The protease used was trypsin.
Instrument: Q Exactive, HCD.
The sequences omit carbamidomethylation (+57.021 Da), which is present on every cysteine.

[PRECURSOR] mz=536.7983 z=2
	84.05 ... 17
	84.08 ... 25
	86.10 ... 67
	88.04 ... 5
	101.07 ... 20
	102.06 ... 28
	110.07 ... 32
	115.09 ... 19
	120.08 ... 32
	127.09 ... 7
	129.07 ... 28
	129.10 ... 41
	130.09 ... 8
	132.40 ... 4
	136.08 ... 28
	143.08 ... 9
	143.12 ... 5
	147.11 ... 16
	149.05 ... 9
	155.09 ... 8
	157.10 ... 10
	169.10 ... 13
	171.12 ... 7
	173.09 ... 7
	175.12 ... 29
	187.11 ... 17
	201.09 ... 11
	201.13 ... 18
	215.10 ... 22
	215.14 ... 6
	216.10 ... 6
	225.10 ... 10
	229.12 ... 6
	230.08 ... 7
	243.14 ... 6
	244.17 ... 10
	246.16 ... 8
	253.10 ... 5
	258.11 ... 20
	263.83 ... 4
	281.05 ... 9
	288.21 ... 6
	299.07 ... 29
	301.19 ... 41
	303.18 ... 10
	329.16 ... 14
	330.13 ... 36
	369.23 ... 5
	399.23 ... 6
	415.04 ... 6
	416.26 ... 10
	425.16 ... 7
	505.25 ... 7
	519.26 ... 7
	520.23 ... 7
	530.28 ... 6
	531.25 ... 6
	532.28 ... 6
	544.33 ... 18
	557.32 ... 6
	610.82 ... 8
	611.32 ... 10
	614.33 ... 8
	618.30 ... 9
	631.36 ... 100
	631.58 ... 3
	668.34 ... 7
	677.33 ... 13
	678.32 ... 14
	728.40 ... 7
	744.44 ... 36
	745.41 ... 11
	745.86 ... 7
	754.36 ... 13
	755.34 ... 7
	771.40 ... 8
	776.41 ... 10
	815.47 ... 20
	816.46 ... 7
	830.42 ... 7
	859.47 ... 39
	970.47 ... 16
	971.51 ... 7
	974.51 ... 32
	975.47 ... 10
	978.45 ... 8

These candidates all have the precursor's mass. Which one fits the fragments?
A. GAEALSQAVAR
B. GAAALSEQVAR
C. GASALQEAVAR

Answer: A (GAEALSQAVAR). Counting the matched b and y ions gives 8 for A, 3 for B and 5 for C.

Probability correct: 99%
Peak annotations:
ion	m/z
Imm-E-18	84.05
Imm-L/I	86.10
a2	101.07
Imm-E	102.06
b2	129.07
y1	175.12
y2	246.16
b3	258.11
y4	416.26
y5	544.33
y6-17	614.33
y6	631.36
y7	744.44